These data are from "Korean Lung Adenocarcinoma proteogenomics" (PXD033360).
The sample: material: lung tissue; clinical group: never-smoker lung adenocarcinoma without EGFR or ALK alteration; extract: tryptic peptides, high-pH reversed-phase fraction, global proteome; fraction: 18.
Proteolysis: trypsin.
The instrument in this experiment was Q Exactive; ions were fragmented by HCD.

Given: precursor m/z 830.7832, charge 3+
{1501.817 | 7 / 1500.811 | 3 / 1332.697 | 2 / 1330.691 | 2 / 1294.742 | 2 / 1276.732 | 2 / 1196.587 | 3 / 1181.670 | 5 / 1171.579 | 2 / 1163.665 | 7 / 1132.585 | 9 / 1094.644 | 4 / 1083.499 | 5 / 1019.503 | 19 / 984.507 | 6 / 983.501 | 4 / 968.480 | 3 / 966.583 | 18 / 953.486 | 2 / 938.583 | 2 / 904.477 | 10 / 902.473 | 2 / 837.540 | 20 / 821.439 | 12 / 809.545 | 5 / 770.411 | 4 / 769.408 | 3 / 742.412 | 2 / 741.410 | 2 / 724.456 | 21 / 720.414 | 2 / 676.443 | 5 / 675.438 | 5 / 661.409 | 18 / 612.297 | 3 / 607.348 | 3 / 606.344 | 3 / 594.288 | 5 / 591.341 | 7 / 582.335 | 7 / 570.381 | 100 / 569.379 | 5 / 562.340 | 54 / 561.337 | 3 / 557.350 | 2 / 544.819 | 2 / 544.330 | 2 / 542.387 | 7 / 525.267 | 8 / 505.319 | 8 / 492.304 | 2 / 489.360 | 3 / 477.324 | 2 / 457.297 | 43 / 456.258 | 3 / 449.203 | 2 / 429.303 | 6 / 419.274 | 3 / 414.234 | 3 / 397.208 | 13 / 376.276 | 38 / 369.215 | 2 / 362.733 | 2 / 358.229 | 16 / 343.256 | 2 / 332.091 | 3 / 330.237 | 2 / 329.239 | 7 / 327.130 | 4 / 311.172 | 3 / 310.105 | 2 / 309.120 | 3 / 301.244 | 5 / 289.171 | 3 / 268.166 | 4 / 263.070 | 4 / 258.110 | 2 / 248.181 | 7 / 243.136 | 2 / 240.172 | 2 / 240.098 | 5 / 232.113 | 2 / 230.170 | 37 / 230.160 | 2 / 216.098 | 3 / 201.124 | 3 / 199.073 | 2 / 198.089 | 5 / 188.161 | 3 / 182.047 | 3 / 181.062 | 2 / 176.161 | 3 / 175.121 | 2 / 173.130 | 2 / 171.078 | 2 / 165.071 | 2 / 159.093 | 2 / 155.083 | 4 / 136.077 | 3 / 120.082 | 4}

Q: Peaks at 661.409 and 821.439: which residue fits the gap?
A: It works out to 160.030, which fits cysteine (C) with carbamidomethylation (residue mass 160.031).

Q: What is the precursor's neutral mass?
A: By the relation M = (m/z − 1.00728) × 3, M is 2489.328 Da.

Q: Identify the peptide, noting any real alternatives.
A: [TMT6plex]-QVIPGLEQSLLDM[Oxidation]C[Carbamidomethyl]VGEK[TMT6plex]
Certainty: 99%
Runners-up: none found

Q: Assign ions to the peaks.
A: 155.083 int(PG) | 173.130 int(SL-CO) | 198.089 int(QS-H2O) | 201.124 int(SL) | 216.098 int(QS) | 230.170 tag ion | 240.098 int(EQ-H2O) | 243.136 int(LE) | 258.110 int(EQ) | 263.070 int(DM[Oxidation]) | 268.166 int(IPG) | 330.237 a1 | 358.229 b1 | 376.276 y1 | 397.208 int(PGLE) | 429.303 a2 | 457.297 b2 | 505.319 y2 | 525.267 int(PGLEQ) | 542.387 a3 | 544.330 y3-H2O | 562.340 y3 | 570.381 b3 | 612.297 int(PGLEQS) | 661.409 y4 | 724.456 b5 | 809.545 a6 | 821.439 y5 | 837.540 b6 | 904.477 y6-CH4SO | 938.583 a7 | 966.583 b7 | 968.480 y6 | 1019.503 y7-CH4SO | 1083.499 y7 | 1094.644 b8 | 1132.585 y8-CH4SO | 1163.665 b9-H2O | 1181.670 b9 | 1196.587 y8 | 1332.697 y10-CH4SO
Probably mixed in: [TMT6plex]-VYNYVDWIK[TMT6plex]/2 at m/z 829.47, with 489.360 y2 | 492.304 b2 | 606.344 b3 | 675.438 y3 | 769.408 b4 | 983.501 b6